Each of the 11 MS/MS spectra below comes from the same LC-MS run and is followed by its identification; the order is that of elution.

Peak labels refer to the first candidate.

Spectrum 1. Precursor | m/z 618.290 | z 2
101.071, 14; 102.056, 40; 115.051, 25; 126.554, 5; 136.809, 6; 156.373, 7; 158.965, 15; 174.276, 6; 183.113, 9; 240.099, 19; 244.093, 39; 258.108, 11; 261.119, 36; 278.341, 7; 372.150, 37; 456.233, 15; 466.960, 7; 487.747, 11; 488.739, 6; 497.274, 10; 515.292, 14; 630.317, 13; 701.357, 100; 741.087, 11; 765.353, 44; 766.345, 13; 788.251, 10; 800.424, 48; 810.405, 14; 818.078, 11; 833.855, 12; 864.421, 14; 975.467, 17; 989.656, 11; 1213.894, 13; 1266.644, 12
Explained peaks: y6 = 765.353 | y7 +V = 864.421 | b2 +GG = 115.051 | b3 +E = 244.093 | b4 +Q = 372.150 | y4-CH4SO = 515.292 | y5-CH4SO = 630.317 | y6-CH4SO = 701.357 | y7-CH4SO = 800.424 | imm(Q) = 101.071 | imm(E) = 102.056
Candidate: GGEQVADEM(+15.99)RK (90%)

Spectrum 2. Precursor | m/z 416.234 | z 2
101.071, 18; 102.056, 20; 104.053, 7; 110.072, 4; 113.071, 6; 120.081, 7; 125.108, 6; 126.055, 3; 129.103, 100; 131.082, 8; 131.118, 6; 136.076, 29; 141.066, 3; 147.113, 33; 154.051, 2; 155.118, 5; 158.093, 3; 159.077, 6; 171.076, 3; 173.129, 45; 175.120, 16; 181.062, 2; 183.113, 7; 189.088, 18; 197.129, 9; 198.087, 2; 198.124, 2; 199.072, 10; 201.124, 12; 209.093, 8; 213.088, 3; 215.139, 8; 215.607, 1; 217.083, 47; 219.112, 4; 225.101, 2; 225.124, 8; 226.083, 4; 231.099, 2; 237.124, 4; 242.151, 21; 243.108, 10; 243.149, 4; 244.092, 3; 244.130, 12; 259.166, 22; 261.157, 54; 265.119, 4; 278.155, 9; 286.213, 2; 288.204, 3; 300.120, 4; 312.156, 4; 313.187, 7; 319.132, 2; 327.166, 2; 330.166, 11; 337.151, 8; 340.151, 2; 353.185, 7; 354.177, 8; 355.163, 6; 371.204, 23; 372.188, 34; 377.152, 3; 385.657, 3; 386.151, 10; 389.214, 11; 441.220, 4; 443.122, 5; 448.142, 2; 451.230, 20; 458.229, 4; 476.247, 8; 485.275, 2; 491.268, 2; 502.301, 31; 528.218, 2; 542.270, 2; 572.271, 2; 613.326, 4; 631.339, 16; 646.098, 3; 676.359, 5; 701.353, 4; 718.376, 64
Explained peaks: y1 +K = 147.113 | y2 +N = 261.157 | y3 +Q = 389.214 | y4 +L = 502.301 | y5 +E = 631.339 | y6 +S = 718.376 | b2 +LS = 201.124 | b3 +E = 330.166 | y1-H2O = 129.103 | y2-NH3 = 244.130 | y3-H2O = 371.204 | y3-NH3 = 372.188 | y4-NH3 = 485.275 | y5-H2O = 613.326 | y6-NH3 = 701.353 | b2-H2O = 183.113 | b3-H2O = 312.156 | a2 = 173.129 | int(SELQ) = 458.229 | imm(Q) = 101.071 | imm(E) = 102.056
Candidate: LSELQNK (99%)

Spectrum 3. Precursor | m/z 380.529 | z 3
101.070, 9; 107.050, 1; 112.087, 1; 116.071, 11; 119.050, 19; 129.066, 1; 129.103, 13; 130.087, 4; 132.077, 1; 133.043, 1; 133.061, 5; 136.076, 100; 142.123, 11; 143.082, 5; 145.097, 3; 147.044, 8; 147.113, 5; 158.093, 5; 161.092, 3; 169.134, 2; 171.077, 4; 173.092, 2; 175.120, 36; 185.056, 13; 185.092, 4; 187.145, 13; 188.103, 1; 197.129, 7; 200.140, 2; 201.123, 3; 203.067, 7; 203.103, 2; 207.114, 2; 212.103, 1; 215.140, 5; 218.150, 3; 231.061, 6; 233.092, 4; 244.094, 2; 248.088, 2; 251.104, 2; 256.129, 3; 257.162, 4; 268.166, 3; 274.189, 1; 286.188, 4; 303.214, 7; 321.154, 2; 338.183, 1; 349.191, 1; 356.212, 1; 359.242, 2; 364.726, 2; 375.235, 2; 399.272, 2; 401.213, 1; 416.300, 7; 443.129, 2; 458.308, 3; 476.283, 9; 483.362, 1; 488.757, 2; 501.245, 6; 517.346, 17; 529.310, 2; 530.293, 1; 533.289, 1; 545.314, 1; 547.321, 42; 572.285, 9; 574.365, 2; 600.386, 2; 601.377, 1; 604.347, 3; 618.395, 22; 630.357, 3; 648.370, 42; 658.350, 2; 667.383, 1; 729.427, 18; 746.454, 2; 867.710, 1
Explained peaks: y1 +R = 175.120 | y2 +K = 303.214 | y3 +L = 416.300 | y4 +T = 517.346 | y5 +T = 618.395 | y6 +Q = 746.454 | y8^2 +DD = 488.757 | y1-NH3 = 158.093 | y2-NH3 = 286.188 | y3-NH3 = 399.272 | y3-NH3^2 = 200.140 | y5-H2O = 600.386 | y6-NH3 = 729.427 | y6-H2O^2 = 364.726 | a2 = 251.104 | int(TT-H2O) = 185.092 | int(DD-CO) = 203.067 | int(TT) = 203.103 | int(DD) = 231.061 | int(DQ) = 244.094 | imm(Q) = 101.070 | imm(R-NH3) = 112.087 | imm(Y) = 136.076
Candidate: YDDQTTLKR (99%)
Probably co-isolated: ITATTVR/2 at m/z 381.23, with b2 = 215.140 | y2 = 274.189 | y3 = 375.235 | y4 = 476.283 | y5 = 547.321 | y6 = 648.370

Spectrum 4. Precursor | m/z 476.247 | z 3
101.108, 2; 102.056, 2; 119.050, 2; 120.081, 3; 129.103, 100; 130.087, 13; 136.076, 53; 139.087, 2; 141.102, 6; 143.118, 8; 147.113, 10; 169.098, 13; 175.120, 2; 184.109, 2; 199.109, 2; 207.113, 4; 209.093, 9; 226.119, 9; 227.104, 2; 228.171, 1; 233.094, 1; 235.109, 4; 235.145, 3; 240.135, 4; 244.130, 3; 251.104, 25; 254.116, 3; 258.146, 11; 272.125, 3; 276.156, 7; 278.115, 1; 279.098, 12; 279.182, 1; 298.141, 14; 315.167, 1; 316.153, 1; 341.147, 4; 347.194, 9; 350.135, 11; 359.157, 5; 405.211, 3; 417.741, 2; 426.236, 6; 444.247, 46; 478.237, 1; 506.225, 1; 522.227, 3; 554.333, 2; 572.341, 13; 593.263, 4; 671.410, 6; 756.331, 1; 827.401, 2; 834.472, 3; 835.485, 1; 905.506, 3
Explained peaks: y1 +K = 147.113 | y2 +E = 276.156 | y3 +A = 347.194 | y4 +P = 444.247 | y5 +K = 572.341 | y6 +V = 671.410 | y7 +Y = 834.472 | y7^2 = 417.741 | y8 +A = 905.506 | b2 +DK = 244.130 | b3 +D = 359.157 | b4 +Y = 522.227 | b5 +A = 593.263 | y1-H2O = 129.103 | y1-NH3 = 130.087 | y2-H2O = 258.146 | y4-H2O = 426.236 | y5-H2O = 554.333 | b2-H2O = 226.119 | b2-NH3 = 227.104 | b3-H2O = 341.147 | int(PA-CO) = 141.102 | int(PA) = 169.098 | int(YA-CO) = 207.113 | int(VK) = 228.171 | int(YA) = 235.109 | int(DY-CO) = 251.104 | int(DY) = 279.098 | int(PAE) = 298.141 | int(DYA) = 350.135 | imm(K) = 101.108 | imm(E) = 102.056 | imm(Y) = 136.076
Candidate: DKDYAYVKPAEK (99%)

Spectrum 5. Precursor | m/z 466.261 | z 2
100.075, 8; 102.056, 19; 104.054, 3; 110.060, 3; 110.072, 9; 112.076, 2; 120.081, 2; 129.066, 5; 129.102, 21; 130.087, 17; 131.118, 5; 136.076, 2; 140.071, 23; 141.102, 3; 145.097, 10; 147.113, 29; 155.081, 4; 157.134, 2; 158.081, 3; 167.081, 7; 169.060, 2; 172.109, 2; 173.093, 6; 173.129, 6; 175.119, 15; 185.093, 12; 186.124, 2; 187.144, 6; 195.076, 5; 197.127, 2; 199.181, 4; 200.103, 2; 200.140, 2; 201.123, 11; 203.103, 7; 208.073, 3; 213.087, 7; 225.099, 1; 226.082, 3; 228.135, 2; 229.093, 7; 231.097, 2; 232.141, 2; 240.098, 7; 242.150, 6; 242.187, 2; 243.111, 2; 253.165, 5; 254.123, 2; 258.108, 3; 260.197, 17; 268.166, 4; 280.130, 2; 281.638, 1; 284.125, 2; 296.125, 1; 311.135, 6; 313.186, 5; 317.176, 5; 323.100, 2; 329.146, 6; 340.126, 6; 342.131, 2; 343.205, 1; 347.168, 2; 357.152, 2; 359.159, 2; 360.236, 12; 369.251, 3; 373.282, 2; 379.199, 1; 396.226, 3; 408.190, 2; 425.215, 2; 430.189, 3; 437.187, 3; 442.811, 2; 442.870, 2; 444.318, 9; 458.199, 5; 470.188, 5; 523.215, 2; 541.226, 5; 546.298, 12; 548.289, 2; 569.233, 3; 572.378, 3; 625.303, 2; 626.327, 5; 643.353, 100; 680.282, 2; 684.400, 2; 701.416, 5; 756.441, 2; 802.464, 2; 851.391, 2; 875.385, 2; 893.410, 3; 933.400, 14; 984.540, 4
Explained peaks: y1 +K = 147.113 | y2 +I = 260.197 | y3 +I = 373.282 | y4 +A = 444.318 | y5 +Q = 572.378 | y6 +E = 701.416 | y7 +T = 802.464 | b2 +ET = 231.097 | y1-H2O = 129.102 | y1-NH3 = 130.087 | y2-H2O = 242.187 | b2-H2O = 213.087 | b3-H2O = 342.131 | b4-H2O = 470.188 | b5-H2O = 541.226 | a1 = 102.056 | a2 = 203.103 | int(EQA-H2O) = 311.135 | int(QAI) = 313.186 | int(EQA) = 329.146 | int(TEQ) = 359.159
Candidate: ETEQAIIK (99%)

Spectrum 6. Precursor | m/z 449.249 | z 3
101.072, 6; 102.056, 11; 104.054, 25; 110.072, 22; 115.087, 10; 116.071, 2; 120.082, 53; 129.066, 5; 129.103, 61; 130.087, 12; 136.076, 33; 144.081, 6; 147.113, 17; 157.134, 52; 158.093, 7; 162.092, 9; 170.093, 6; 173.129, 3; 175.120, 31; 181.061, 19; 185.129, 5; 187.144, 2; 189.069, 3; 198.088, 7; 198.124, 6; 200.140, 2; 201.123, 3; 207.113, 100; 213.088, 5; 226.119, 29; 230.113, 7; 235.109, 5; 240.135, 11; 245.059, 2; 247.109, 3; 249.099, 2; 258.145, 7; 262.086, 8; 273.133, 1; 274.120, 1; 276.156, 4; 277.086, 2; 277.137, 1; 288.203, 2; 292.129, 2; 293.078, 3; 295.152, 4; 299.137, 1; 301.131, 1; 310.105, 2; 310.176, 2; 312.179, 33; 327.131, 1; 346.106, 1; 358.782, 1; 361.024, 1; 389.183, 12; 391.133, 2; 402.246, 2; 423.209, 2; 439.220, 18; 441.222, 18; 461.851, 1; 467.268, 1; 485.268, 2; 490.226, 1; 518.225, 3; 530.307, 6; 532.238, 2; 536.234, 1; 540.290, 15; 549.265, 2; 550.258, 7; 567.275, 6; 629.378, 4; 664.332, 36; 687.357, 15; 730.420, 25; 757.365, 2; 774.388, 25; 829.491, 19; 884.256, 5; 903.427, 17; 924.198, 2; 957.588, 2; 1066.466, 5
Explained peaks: y1 +R = 175.120 | y2 +L = 288.203 | y3 +N = 402.246 | y4 +Q = 530.307 | y5 +V = 629.378 | y6 +T = 730.420 | y7 +V = 829.491 | y8 +K = 957.588 | b2 +MG = 189.069 | y1-NH3 = 158.093 | imm(Q) = 101.072 | imm(E) = 102.056 | imm(M) = 104.054
Candidate: MGAEKVTVQNLR (90%)
Probably co-isolated: AINM(+15.99)ESFVEHR/3 at m/z 450.22, with b2 = 185.129 | y2 = 312.179 | y3 = 441.222 | y4 = 540.290 | y5 = 687.357 | y6 = 774.388

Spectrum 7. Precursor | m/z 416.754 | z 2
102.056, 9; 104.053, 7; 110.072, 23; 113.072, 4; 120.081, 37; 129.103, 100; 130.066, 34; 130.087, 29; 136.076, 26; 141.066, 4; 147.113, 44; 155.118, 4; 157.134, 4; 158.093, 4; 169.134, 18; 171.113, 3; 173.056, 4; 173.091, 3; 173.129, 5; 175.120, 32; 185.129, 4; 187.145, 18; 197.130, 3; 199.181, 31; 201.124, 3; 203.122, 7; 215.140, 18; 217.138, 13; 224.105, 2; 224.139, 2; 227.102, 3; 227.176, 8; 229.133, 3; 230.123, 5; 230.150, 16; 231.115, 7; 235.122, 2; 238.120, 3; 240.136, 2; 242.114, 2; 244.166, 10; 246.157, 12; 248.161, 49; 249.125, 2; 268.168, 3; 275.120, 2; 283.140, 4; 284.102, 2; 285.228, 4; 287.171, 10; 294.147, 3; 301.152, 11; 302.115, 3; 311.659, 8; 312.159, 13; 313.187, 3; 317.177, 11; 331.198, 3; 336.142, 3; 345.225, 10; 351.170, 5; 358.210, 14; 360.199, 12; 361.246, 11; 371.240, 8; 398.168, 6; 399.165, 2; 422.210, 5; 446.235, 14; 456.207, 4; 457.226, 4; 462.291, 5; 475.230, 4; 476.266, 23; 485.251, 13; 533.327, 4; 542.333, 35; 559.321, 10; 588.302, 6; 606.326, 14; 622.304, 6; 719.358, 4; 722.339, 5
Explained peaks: y1 +K = 147.113 | y2 +M(+15.99) = 294.147 | y3 +G = 351.170 | y4 +A = 422.210 | y6 +AI = 606.326 | b2 +II = 227.176 | y1-H2O = 129.103 | y1-NH3 = 130.087 | y2-CH4SO = 230.150 | y3-CH4SO = 287.171 | y4-CH4SO = 358.210 | y6-CH4SO = 542.333 | a2 = 199.181 | imm(M) = 104.053
Candidate: IIAIAGM(+15.99)K (98%)

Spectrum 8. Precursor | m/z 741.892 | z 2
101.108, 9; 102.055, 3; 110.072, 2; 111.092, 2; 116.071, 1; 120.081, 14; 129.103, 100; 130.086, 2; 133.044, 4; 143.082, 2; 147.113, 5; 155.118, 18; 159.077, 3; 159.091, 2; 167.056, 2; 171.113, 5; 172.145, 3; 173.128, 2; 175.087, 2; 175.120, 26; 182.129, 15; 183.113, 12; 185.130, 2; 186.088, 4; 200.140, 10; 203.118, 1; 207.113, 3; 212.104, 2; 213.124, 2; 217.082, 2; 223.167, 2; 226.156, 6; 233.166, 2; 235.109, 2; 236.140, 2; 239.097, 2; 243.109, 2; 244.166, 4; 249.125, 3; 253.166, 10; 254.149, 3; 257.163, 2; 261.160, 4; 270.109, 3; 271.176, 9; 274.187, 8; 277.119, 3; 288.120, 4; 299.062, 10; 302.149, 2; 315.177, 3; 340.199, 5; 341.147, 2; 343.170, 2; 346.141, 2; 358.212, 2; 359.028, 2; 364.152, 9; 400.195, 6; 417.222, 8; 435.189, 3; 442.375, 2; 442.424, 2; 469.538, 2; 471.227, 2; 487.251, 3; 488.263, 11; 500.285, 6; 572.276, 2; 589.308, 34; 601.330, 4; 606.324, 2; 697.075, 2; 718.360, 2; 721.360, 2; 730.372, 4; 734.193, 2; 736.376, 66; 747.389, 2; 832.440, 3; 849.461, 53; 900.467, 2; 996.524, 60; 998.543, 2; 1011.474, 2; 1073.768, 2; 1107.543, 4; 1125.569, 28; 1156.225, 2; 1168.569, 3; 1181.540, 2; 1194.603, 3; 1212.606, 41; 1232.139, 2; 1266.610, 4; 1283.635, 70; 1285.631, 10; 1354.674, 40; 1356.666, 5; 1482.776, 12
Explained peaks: y1 +R = 175.120 | y4 +GGQ = 417.222 | y5 +A = 488.263 | y6 +T = 589.308 | y7 +F = 736.376 | y8 +L = 849.461 | y9 +F = 996.524 | y10 +E = 1125.569 | y11 +S = 1212.606 | y12 +A = 1283.635 | y13 +A = 1354.674 | b2 +KA = 200.140 | b3 +A = 271.176 | b4 +S = 358.212 | b5 +E = 487.251 | y3-NH3 = 343.170 | y4-NH3 = 400.195 | y5-NH3 = 471.227 | y6-NH3 = 572.276 | y7-H2O = 718.360 | y8-NH3 = 832.440 | y10-H2O = 1107.543 | y11-H2O = 1194.603 | y12-NH3 = 1266.610 | b2-H2O = 182.129 | b2-NH3 = 183.113 | b3-H2O = 253.166 | b3-NH3 = 254.149 | b4-H2O = 340.199 | b7-NH3 = 730.372 | a1 = 101.108 | a2 = 172.145 | p = 1482.776 | int(AA) = 143.082 | int(AS) = 159.077 | int(GQ) = 186.088 | int(SE) = 217.082 | int(FL-CO) = 233.166 | int(GGQ) = 243.109 | int(FT) = 249.125 | int(FL) = 261.160 | int(ASE-H2O) = 270.109 | int(EF) = 277.119 | int(ASE) = 288.120 | int(SEF-H2O) = 346.141 | int(SEF) = 364.152 | int(ASEF) = 435.189 | imm(E) = 102.055 | imm(F) = 120.081
Candidate: KAASEFLFTAGGQR (99%)

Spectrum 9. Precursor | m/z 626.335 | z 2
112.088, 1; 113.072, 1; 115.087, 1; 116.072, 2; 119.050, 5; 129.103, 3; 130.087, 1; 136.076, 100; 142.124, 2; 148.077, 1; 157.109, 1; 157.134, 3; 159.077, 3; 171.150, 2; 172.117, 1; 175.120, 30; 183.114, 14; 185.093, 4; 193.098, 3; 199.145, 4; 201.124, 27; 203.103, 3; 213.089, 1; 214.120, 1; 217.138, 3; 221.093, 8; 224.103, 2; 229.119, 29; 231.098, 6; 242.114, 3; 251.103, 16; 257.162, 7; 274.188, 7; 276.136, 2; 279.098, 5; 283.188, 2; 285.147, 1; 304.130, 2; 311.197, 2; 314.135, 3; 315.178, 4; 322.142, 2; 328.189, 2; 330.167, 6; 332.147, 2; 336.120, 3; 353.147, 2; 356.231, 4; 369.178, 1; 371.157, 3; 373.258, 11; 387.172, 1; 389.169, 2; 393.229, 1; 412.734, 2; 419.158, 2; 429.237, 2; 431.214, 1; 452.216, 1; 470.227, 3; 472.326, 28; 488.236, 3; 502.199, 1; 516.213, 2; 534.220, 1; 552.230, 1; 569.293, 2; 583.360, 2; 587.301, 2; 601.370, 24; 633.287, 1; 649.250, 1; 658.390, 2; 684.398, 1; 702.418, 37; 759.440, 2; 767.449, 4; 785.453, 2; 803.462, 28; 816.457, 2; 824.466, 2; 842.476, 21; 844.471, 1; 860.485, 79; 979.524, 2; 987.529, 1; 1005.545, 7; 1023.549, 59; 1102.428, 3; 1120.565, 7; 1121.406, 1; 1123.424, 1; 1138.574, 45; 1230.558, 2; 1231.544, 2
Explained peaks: y1 +R = 175.120 | y2 +V = 274.188 | y3 +V = 373.258 | y4 +V = 472.326 | y5 +E = 601.370 | y6 +T = 702.418 | y7 +T = 803.462 | y8 +G = 860.485 | y9 +Y = 1023.549 | y10 +D = 1138.574 | b2 +ID = 229.119 | y1-H2O = 157.109 | y2-NH3 = 257.162 | y3-NH3 = 356.231 | y5-H2O = 583.360 | y7-H2O = 785.453 | y7-H2O^2 = 393.229 | y8-H2O = 842.476 | y9-H2O = 1005.545 | y10-H2O = 1120.565 | b6-H2O = 633.287 | a2 = 201.124 | int(GT) = 159.077 | int(VV-CO) = 171.150 | int(TT-H2O) = 185.093 | int(YG-CO) = 193.098 | int(VV) = 199.145 | int(TT) = 203.103 | int(TE-H2O) = 213.089 | int(YG) = 221.093 | int(TE) = 231.098 | int(DY-CO) = 251.103 | int(DY) = 279.098 | int(YGT-H2O) = 304.130 | int(TTE-H2O) = 314.135 | int(YGT) = 322.142 | int(EVV) = 328.189 | int(TEV) = 330.167 | int(TTE) = 332.147 | int(DYG) = 336.120 | int(GTTE) = 389.169 | int(TEVV) = 429.237 | int(TTEV) = 431.214 | imm(R-NH3) = 112.088 | imm(Y) = 136.076
Candidate: IDYGTTEVVVR (99%)

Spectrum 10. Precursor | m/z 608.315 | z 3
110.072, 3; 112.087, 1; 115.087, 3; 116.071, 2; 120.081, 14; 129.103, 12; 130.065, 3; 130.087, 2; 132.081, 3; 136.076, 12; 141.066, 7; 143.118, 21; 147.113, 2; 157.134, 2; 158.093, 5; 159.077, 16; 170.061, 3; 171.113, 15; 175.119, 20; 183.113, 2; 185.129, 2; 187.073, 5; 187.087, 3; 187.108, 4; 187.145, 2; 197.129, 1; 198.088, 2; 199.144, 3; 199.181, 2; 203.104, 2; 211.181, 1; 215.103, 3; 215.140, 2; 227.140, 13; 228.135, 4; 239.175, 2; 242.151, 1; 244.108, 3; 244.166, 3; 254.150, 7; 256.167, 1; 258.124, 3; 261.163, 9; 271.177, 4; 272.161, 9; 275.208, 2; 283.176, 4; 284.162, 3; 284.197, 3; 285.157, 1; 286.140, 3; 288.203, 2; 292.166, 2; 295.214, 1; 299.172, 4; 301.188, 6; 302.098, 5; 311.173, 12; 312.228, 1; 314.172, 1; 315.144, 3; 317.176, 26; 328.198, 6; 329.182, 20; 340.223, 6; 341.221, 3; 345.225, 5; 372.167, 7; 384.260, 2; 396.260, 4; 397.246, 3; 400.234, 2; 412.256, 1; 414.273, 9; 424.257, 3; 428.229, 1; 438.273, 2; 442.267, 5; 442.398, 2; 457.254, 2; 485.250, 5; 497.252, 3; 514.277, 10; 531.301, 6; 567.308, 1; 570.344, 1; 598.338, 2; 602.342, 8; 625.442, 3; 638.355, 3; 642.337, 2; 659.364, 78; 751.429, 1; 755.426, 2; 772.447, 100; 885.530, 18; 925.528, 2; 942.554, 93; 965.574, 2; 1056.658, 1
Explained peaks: y1 +K = 147.113 | y2 +K = 275.208 | y3 +Y = 438.273 | y4 +E = 567.308 | y4^2 = 284.162 | y5 +A = 638.355 | y6 +L = 751.429 | y8 +TI = 965.574 | b2 +AD = 187.073 | b3 +D = 302.098 | y1-H2O = 129.103 | y1-NH3 = 130.087 | y7-NH3^2 = 424.257 | a2 = 159.077 | imm(Y) = 136.076
Candidate: ADDVAAWETILAEYKK (90%)
Probably co-isolated: TGIGIIGAWGLR/2 at m/z 607.36, with y1 = 175.119 | b3 = 272.161 | y2 = 288.203 | b4 = 329.182 | y3 = 345.225 | b5 = 442.267 | y5 = 602.342 | y6 = 659.364 | y7 = 772.447 | y8 = 885.530 | y9 = 942.554

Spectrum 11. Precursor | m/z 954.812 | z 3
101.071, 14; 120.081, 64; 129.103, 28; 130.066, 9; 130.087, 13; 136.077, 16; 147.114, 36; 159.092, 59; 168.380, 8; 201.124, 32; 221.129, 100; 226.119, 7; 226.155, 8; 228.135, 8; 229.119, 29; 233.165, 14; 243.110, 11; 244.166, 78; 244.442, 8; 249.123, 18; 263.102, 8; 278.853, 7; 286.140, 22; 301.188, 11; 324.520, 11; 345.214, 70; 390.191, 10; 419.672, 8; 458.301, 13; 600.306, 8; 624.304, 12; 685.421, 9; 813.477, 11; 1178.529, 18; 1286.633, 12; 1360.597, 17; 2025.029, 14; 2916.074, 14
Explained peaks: y1 +K = 147.114 | y2 +P = 244.166 | y3 +T = 345.214 | y4 +I = 458.301 | y6 +NL = 685.421 | y7 +Q = 813.477 | b2 +TF = 249.123 | b10 = 1178.529 | y1-H2O = 129.103 | y1-NH3 = 130.087 | y2-H2O = 226.155 | a2 = 221.129 | int(LS) = 201.124 | int(VQ) = 228.135 | int(DL) = 229.119 | int(QN) = 243.110 | int(FD) = 263.102 | imm(Q) = 101.071 | imm(F) = 120.081 | imm(W) = 159.092
Candidate: TFNPTAHFFDLSQEEWVQNLITPK (90%)

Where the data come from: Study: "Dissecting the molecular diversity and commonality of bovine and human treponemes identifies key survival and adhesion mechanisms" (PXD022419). The sample: material: cell pellet. Protein digestion was performed with trypsin. Instrument | Q Exactive.